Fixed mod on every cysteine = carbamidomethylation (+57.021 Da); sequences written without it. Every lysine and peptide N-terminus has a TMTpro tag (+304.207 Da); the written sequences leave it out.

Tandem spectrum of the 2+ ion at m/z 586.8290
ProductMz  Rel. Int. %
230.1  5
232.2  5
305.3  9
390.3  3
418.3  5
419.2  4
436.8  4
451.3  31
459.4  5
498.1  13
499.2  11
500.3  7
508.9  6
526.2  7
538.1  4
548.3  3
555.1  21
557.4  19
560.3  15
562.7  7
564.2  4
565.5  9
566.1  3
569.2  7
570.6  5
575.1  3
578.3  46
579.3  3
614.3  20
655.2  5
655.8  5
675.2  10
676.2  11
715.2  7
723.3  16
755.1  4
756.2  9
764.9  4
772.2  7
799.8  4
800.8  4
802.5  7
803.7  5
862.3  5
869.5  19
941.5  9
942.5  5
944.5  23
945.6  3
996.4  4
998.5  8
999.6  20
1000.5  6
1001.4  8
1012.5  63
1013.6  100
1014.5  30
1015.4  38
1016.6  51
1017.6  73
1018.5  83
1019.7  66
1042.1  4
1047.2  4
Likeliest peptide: LAWEHGR
Confidence in the match: likely, 75%
Measured neutral mass: 1171.643 Da
Assignments: 232.2 = y2 | 390.3 = a1 | 418.3 = b1 | 498.1 = y4 | 675.2 = b3 | 755.1 = y6 | 941.5 = b5 | 942.5 = b5 iso1 | 998.5 = b6

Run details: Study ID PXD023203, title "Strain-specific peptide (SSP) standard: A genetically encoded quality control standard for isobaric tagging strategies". Source species: Mus musculus. Proteins were subjected to digestion with trypsin. Tandem mass spectra were obtained on Orbitrap Eclipse by means of CID fragmentation. Fragment tolerance: 0.5 m/z.